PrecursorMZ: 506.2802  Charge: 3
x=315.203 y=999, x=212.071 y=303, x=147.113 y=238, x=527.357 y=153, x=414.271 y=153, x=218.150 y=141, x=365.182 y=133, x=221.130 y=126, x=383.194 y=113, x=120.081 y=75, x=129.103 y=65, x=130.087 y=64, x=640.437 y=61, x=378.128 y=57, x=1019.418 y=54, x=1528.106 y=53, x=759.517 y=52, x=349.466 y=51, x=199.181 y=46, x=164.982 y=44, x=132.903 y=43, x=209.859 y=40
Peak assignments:
147.113 → y1 +K
218.150 → y2 +A
315.203 → y3 +P
414.271 → y4 +V
527.357 → y5 +L
640.437 → y6 +L
129.103 → y1-H2O
130.087 → y1-NH3
383.194 → b4-H2O
378.128 → internal FDD
120.081 → Imm-F
Ranking:
1) EGLTFDDVLLVPAK (0.90)
PTMs: none; Chemical formula: C70H113N15O22; Share of listed intensity explained: 69%; Backbone bonds with an ion: 6 of 13; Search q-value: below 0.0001; Source protein: Inosine-5'-monophosphate dehydrogenase (guaB, P21879); Protein positions: 9-22; Neutral mass: 1515.819 Da

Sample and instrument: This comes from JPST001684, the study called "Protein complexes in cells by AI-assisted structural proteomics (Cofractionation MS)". Organism: Bacillus subtilis subsp. subtilis str. 168. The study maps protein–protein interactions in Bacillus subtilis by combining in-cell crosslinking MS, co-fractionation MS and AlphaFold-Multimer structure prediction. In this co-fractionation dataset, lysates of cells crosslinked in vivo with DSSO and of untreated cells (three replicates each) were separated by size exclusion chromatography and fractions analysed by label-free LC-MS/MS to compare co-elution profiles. The sample: strain: 168. Peptides were produced with trypsin as the protease. Spectrometer: Q Exactive.